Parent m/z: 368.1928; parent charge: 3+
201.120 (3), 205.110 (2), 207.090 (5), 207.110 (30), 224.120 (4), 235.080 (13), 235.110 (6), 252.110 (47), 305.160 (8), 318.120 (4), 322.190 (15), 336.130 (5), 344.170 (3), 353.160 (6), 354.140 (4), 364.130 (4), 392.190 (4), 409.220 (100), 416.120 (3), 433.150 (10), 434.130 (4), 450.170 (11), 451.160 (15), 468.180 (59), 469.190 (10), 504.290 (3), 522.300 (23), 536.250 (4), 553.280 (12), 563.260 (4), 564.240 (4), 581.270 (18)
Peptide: NHTDIISFR (prob. 99%)
Modifications: none
Monoisotopic mass: 1101.5567 Da
Explained intensity: 78%
Specificity: one end was not made by the enzyme
Fragment annotation: 205.11 [y3(2+)], 235.08 [b2-NH3], 235.11 [SF internal], 252.11 [b2], 305.16 [y2-NH3], 322.19 [y2], 336.13 [b3-NH3], 353.16 [b3], 354.14 [HTD internal], 392.19 [y3-NH3], 409.22 [y3], 450.17 [b4-H2O], 451.16 [b4-NH3], 468.18 [b4], 504.29 [y4-H2O], 522.30 [y4], 563.26 [b5-H2O], 564.24 [b5-NH3], 581.27 [b5]

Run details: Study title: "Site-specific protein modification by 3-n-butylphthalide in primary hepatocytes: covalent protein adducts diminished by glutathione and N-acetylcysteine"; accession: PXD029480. The sample was taken from Rattus norvegicus. The study compares the hepatotoxicity of 3-n-butylphthalide and its major metabolites in primary human and rat hepatocytes, and maps covalent protein adducts formed by the reactive metabolite 3-OH-NBP. It also tests whether glutathione or N-acetylcysteine reduces these adducts. The single deposited run appears to be a control sample from rat hepatocytes. Enzymatic digestion was performed using trypsin. Measured on Q Exactive HF-X.